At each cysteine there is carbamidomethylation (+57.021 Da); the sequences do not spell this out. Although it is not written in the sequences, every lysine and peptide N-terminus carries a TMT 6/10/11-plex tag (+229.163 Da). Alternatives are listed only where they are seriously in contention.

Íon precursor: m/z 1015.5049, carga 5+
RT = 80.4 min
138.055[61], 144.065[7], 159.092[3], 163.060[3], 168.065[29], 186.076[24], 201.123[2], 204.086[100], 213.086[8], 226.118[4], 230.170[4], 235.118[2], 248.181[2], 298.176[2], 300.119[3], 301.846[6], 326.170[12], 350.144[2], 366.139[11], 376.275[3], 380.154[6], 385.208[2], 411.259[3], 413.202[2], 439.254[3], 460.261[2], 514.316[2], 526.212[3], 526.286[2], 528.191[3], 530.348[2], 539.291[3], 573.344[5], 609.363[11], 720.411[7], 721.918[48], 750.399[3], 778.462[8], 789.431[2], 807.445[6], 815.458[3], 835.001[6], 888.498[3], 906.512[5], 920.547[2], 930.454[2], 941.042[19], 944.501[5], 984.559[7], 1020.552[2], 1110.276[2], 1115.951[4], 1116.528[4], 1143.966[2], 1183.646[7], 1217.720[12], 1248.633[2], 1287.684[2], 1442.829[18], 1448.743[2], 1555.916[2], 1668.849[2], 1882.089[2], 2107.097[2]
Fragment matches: 376.275 -> y1 | 530.348 -> y3 | 920.547 -> y6 | 1217.720 -> y9 | 609.363 -> y9(2+) | 1442.829 -> y11 | 721.918 -> y11(2+) | 1555.916 -> y12 | 778.462 -> y12(2+) | 835.001 -> y13(2+) | 941.042 -> y15(2+) | 984.559 -> y16(2+) | 460.261 -> b2 | 573.344 -> b3 | 720.411 -> b4 | 807.445 -> b5 | 906.512 -> b6 | 1020.552 -> b7 | 789.431 -> b5-H2O | 888.498 -> b6-H2O | 1248.633 -> b10-NH3 | 1448.743 -> b12-NH3 | 138.055 -> oxonium HexNAc fragment | 144.065 -> oxonium HexNAc fragment | 168.065 -> oxonium HexNAc-2H2O | 186.076 -> oxonium HexNAc-H2O | 204.086 -> oxonium HexNAc | 366.139 -> oxonium HexHexNAc | 528.191 -> oxonium Hex2HexNAc | 1115.951 -> Y0(3+) | 1183.646 -> Y1(3+) | 201.123 -> internal-SL | 213.086 -> internal-PD | 226.118 -> internal-PQ | 298.176 -> internal-LSP | 300.119 -> internal-SPD | 326.170 -> internal-PDI | 385.208 -> internal-SLSP | 413.202 -> internal-LSPD | 439.254 -> internal-PDIL | 230.170 -> intact tag
Sequence: TELFSVNGTSLSPDILPQPTVAYRPGK plus an N-glycan near 1728 Da; its composition is open
Confidence: high
Neutral mass: 5072.488 Da

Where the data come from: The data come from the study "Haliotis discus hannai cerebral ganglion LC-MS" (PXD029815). Taxon: Haliotis discus hannai. Sample conditions: run type: fraction series; material: cerebral ganglion; time of day: 00:00 (group D) and 12:00 (group L) mixed in TMT set. Digest: trypsin. Spectra were acquired by HCD fragmentation; the instrument was LTQ FT.